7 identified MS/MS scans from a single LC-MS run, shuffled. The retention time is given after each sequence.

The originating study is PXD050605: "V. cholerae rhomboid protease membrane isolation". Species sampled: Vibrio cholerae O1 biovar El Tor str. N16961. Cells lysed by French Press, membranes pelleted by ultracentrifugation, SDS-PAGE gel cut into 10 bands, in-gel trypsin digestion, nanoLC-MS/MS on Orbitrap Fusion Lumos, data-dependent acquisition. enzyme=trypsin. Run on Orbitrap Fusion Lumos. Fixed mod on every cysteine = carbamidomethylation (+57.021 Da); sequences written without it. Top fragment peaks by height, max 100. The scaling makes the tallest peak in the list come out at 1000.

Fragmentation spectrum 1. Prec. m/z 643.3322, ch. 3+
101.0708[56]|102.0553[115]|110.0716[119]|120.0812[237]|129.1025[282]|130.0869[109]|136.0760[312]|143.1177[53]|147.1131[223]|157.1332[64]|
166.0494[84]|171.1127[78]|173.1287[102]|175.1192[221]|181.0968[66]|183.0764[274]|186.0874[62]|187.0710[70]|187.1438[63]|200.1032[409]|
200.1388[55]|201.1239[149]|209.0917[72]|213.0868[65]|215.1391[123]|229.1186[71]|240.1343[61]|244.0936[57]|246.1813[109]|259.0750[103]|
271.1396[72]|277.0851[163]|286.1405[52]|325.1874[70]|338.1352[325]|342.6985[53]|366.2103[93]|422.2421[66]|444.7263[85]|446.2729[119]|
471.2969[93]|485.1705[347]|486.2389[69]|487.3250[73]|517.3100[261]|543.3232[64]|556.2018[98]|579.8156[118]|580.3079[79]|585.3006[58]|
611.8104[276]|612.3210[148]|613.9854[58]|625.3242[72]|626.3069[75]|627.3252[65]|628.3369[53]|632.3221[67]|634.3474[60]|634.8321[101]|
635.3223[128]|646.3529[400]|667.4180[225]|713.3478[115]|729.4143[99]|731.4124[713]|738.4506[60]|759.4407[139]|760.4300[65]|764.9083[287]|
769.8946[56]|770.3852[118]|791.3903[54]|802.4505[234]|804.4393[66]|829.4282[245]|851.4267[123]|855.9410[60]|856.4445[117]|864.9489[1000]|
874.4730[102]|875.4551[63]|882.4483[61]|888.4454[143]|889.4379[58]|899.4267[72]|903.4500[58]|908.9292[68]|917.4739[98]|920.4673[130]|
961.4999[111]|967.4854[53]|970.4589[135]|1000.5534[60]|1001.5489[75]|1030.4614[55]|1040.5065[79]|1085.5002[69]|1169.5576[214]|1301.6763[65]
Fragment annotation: 175.12 is y_1, 446.27 is y_4, 517.31 is y_5, 646.35 is y_6, 759.44 is y_7, 874.47 is y_8, 961.50 is y_9, 1301.68 is y_13, 764.91 is y_15++, 829.43 is y_16++, 864.95 is y_17++, 200.10 is b_2, 271.14 is b_3, 627.33 is b_6, 1169.56 is b_12, 628.34 is y_6-H2O, 856.44 is y_8-H2O, 855.94 is y_17-H2O++, 920.47 is y_18-NH3++, 183.08 is b_2-NH3, 101.07 is Imm-Q, 102.06 is Imm-E
Shortlist: {"AQAEARPATASDIEASLAR": "confident, 99%"}
RT (min): 18.6

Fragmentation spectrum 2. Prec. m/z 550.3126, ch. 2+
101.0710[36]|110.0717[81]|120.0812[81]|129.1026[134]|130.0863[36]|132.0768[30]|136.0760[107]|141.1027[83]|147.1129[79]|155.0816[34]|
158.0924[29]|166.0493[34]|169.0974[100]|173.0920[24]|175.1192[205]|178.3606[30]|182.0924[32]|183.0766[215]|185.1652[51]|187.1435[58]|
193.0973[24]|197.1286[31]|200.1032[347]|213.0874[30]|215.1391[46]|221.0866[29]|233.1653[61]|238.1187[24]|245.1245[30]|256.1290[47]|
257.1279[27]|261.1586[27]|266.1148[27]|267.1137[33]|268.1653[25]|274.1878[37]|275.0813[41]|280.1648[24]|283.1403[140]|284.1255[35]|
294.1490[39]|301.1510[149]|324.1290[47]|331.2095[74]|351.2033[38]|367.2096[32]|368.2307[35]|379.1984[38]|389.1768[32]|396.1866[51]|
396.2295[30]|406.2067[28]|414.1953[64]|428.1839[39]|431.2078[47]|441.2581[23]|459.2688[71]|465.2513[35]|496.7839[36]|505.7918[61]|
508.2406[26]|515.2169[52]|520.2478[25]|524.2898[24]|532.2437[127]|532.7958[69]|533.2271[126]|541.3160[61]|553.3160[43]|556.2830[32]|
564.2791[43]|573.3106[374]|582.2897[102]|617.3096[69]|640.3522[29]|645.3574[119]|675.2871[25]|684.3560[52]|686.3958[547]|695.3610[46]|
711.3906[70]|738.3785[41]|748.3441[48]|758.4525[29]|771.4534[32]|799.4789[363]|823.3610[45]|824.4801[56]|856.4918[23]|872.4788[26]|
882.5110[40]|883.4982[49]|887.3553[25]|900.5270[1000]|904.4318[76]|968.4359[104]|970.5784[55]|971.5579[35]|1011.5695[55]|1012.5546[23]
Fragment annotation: 175.12 is y_1, 274.19 is y_2, 331.21 is y_3, 459.27 is y_4, 573.31 is y_5, 686.40 is y_6, 799.48 is y_7, 900.53 is y_8, 200.10 is b_2, 301.15 is b_3, 158.09 is y_1-NH3, 441.26 is y_4-H2O, 556.28 is y_5-NH3, 882.51 is y_8-H2O, 883.50 is y_8-NH3, 505.79 is y_9-H2O++, 182.09 is b_2-H2O, 183.08 is b_2-NH3, 283.14 is b_3-H2O, 284.13 is b_3-NH3, 187.14 is TL-CO internal, 197.13 is TL-H2O internal, 215.14 is TL internal, 101.07 is Imm-Q
Shortlist: {"AQTLLNQGVR": "confident, 99%"}
RT (min): 15.8

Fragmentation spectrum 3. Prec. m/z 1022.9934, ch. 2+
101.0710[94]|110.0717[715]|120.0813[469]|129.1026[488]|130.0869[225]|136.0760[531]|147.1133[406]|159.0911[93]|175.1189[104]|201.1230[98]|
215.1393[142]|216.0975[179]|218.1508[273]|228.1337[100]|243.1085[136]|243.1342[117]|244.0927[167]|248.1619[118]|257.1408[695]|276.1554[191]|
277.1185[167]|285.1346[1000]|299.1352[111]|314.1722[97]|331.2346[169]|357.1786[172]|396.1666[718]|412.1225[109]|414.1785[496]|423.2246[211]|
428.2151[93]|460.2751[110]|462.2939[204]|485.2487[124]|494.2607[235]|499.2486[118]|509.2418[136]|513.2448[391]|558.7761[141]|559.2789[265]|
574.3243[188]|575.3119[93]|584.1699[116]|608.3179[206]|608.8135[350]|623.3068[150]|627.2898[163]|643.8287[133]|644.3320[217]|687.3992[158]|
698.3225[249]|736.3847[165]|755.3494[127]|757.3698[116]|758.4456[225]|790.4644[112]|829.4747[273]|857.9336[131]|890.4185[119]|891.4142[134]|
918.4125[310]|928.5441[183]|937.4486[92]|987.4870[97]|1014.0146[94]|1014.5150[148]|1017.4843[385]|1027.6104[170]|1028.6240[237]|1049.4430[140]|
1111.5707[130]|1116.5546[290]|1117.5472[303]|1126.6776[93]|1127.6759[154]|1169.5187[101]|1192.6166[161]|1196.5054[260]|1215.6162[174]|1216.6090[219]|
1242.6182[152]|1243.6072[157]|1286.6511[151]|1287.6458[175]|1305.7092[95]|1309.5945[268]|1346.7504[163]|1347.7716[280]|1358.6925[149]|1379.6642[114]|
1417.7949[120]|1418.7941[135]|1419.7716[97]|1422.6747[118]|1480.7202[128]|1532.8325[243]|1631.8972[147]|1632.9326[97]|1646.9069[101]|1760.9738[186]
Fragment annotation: 147.11 is y_1, 276.16 is y_2, 423.22 is y_3, 494.26 is y_4, 623.31 is y_5, 736.38 is y_6, 1111.57 is y_9, 1242.62 is y_10, 1379.66 is y_11, 1480.72 is y_12, 1049.44 is b_9, 1196.51 is b_10, 1309.59 is b_11, 1422.67 is b_12, 129.10 is y_1-H2O, 130.09 is y_1-NH3, 314.17 is IEA internal, 101.07 is Imm-Q, 110.07 is Imm-H, 120.08 is Imm-F, 136.08 is Imm-Y
Shortlist: {"ATYTQTHMDFIIEAFEK": "probable, 90%"}
Likely co-fragmented peptide: HFEVNAGYVVVAALNELAK/2 at m/z 1022.55, with 218.15 is y_2, 285.13 is b_2, 331.23 is y_3, 414.18 is b_3, 460.28 is y_4, 513.24 is b_4, 574.32 is y_5, 627.29 is b_5, 755.35 is b_7, 758.45 is y_7, 829.47 is y_8, 918.41 is b_8, 928.54 is y_9, 1017.48 is b_9, 1116.55 is b_10, 1215.62 is b_11, 1286.65 is b_12
RT (min): 25.0

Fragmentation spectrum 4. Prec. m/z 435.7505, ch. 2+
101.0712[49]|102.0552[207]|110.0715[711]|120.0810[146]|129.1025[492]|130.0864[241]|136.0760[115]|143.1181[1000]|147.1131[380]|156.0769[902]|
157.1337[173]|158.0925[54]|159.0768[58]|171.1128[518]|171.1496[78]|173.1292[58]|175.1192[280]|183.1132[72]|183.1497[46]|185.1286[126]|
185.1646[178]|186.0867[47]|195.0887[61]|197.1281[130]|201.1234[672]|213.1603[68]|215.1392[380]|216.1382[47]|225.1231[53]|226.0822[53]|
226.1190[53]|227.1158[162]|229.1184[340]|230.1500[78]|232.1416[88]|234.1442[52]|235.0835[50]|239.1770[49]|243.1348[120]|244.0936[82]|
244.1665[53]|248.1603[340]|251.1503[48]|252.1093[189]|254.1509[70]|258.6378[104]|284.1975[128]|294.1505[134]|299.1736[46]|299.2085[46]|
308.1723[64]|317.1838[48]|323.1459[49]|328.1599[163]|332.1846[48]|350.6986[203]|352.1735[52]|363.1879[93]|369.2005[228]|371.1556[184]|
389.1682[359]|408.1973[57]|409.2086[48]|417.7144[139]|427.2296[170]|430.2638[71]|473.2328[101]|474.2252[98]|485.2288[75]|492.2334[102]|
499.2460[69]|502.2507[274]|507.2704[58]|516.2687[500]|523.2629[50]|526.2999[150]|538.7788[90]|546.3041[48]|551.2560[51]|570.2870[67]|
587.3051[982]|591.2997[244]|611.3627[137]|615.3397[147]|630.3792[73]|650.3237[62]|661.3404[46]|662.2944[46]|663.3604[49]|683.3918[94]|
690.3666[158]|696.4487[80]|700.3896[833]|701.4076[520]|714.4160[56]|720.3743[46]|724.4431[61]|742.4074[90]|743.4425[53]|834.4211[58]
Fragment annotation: 175.12 is y_1, 232.14 is y_2, 369.20 is y_3, 516.27 is y_4, 258.64 is y_4++, 587.31 is y_5, 700.39 is y_6, 350.70 is y_6++, 171.11 is b_2, 284.20 is b_3, 158.09 is y_1-NH3, 352.17 is y_3-NH3, 499.25 is y_4-NH3, 143.12 is a_2, 110.07 is Imm-H, 120.08 is Imm-F
Shortlist: {"AVIAFHGR": "confident, 99%"}
RT (min): 14.2

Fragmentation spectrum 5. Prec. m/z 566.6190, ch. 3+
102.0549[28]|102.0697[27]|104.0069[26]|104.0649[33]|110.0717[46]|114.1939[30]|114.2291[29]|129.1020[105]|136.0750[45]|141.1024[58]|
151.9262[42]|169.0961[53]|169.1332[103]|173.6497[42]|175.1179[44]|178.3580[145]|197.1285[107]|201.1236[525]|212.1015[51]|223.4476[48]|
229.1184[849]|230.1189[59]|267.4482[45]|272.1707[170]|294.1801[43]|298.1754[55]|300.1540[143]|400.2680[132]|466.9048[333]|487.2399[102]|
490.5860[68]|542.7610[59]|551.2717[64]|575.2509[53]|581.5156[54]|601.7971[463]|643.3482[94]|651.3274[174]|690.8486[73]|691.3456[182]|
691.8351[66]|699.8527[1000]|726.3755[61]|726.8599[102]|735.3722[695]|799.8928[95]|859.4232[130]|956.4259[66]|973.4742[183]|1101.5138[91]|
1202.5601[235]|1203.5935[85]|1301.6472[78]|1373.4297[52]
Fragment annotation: 175.12 is y_1, 272.17 is y_2, 400.27 is y_3, 643.35 is y_5, 859.42 is y_7, 973.47 is y_8, 487.24 is y_8++, 1101.51 is y_9, 551.27 is y_9++, 1202.56 is y_10, 601.80 is y_10++, 1301.65 is y_11, 651.33 is y_11++, 699.85 is y_12++, 466.90 is y_12+++, 735.37 is y_13++, 490.59 is y_13+++, 799.89 is y_14++, 229.12 is b_2, 300.15 is b_3, 956.43 is y_8-NH3, 542.76 is y_9-NH3++, 690.85 is y_12-H2O++, 691.35 is y_12-NH3++, 726.38 is y_13-H2O++, 726.86 is y_13-NH3++, 201.12 is a_2, 141.10 is AP-CO internal, 169.10 is AP internal, 169.13 is PV-CO internal, 197.13 is PV internal, 298.18 is PVT internal, 102.05 is Imm-E
Shortlist: {"VEAPVTQNSEQDKPR": "confident, 99%"}
RT (min): 12.3

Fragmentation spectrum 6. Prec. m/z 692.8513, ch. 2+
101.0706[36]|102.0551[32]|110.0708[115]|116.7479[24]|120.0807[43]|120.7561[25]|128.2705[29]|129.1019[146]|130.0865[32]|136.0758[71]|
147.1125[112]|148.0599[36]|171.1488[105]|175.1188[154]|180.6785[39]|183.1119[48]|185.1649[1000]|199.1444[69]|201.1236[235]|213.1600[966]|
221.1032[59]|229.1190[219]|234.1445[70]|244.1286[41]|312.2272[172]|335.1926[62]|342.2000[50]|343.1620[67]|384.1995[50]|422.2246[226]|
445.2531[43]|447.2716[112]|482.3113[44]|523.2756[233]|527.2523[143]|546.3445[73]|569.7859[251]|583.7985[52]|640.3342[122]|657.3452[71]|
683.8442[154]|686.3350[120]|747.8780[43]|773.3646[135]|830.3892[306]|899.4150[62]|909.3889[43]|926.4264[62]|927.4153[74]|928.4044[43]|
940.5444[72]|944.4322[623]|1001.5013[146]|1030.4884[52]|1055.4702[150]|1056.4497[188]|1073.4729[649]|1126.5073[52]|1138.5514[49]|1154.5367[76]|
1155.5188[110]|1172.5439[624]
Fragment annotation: 147.11 is y_1, 234.14 is y_2, 335.19 is y_3, 422.22 is y_4, 523.28 is y_5, 686.34 is y_6, 773.36 is y_7, 830.39 is y_8, 944.43 is y_9, 1073.47 is y_10, 1172.54 is y_11, 213.16 is b_2, 312.23 is b_3, 129.10 is y_1-H2O, 130.09 is y_1-NH3, 926.43 is y_9-H2O, 1055.47 is y_10-H2O, 1056.45 is y_10-NH3, 1154.54 is y_11-H2O, 1155.52 is y_11-NH3, 185.16 is a_2, 683.84 is precursor-H2O++, 171.15 is VV-CO internal, 199.14 is VV internal, 201.12 is VE-CO internal, 229.12 is VE internal, 343.16 is VEN internal, 102.06 is Imm-E, 136.08 is Imm-Y
Shortlist: {"LVVENGSYTSTSK": "confident, 99%"}
RT (min): 14.6

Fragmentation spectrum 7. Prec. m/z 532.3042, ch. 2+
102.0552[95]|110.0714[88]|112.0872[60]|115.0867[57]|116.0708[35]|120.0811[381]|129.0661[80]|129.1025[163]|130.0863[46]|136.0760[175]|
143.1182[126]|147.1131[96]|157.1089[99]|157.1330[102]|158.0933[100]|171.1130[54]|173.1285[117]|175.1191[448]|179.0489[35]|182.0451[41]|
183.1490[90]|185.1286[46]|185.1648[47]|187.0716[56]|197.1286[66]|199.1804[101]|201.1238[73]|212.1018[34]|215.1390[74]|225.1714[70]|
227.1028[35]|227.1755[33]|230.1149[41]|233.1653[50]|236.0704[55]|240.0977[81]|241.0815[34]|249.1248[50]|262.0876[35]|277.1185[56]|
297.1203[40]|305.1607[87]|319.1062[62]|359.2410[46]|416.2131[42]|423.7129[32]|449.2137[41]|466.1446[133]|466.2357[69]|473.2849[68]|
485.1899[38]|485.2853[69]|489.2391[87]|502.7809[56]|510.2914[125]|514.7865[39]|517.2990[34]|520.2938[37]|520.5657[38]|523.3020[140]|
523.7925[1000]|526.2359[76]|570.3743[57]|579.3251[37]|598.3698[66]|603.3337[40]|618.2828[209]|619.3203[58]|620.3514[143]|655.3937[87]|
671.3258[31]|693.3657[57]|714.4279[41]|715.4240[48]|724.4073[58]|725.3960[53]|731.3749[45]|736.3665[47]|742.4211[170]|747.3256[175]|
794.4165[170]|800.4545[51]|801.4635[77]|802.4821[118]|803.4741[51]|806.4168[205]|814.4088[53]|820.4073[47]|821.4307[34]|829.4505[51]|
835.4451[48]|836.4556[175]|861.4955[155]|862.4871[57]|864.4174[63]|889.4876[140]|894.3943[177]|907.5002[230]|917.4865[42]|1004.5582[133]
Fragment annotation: 175.12 is y_1, 466.24 is y_4, 579.33 is y_5, 693.37 is y_6, 794.42 is y_7, 907.50 is y_8, 485.29 is b_4, 598.37 is b_5, 655.39 is b_6, 742.42 is b_7, 889.49 is b_8, 157.11 is y_1-H2O, 158.09 is y_1-NH3, 305.16 is y_2-NH3, 449.21 is y_4-NH3, 724.41 is b_7-H2O, 725.40 is b_7-NH3, 570.37 is a_5, 714.43 is a_7, 861.50 is a_8, 523.30 is precursor-H2O++, 523.79 is precursor-NH3++, 112.09 is Imm-R-NH3, 120.08 is Imm-F
Shortlist: {"RLTNIGSFR": "confident, 99%"}
RT (min): 16.6